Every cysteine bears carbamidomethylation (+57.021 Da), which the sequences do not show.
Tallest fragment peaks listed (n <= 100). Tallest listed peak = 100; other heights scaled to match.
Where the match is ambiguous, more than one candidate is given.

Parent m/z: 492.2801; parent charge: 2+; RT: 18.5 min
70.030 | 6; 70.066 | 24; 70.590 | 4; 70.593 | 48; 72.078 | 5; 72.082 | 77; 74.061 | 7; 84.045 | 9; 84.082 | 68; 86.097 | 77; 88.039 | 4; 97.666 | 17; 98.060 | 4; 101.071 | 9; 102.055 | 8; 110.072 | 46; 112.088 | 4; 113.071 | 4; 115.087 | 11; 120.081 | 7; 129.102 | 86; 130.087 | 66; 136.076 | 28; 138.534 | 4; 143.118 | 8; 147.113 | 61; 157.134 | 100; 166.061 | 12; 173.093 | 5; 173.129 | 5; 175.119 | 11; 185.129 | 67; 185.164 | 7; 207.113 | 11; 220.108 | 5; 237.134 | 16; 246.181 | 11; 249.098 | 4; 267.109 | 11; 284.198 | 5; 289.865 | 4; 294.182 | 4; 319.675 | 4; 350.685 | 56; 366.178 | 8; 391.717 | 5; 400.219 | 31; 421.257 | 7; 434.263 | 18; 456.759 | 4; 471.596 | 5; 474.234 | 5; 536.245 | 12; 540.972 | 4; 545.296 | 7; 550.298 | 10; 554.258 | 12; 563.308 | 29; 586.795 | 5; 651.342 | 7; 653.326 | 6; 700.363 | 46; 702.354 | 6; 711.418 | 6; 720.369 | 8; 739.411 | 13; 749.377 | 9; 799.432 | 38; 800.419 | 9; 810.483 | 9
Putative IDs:
#1 AIVHETSVK: 99%
Modified residues: none
Elemental formula: C43H74N12O14
Precursor mass error: +0.9 ppm
Intensity explained: 73%
Bonds covered: 8 of 8
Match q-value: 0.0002
Neutral mass: 982.546 Da
Order not fixed by the main ion series: none
Peak labels: {"imm. V": 72.082, "imm. T": 74.061, "imm. E-H2O": 84.045, "imm. K-NH3": 84.082, "imm. L/I": 86.097, "imm. E": 102.055, "imm. H": 110.072, "y1-H2O": 129.102, "y1-NH3": 130.087, "y1": 147.113, "a2": 157.134, "b2": 185.129, "int(VH)": 237.134, "y2": 246.181, "int(HE-H2O)": 249.098, "int(HE)": 267.109, "b3": 284.198, "y6++": 350.685, "int(VHE)": 366.178, "y7++": 400.219, "b4": 421.257, "y4": 434.263, "y8++": 456.759, "y5-H2O": 545.296, "b5": 550.298, "y5": 563.308, "b6": 651.342, "y6": 700.363, "b7-H2O": 720.369, "y7": 799.432}

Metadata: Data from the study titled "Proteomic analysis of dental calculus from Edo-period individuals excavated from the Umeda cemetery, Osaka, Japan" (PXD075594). The sample: organism: Homo sapiens; material: dental calculus (archaeological). Proteolytic enzyme: trypsin. The fragmentation method was HCD, and the measurements were made on Q Exactive Plus.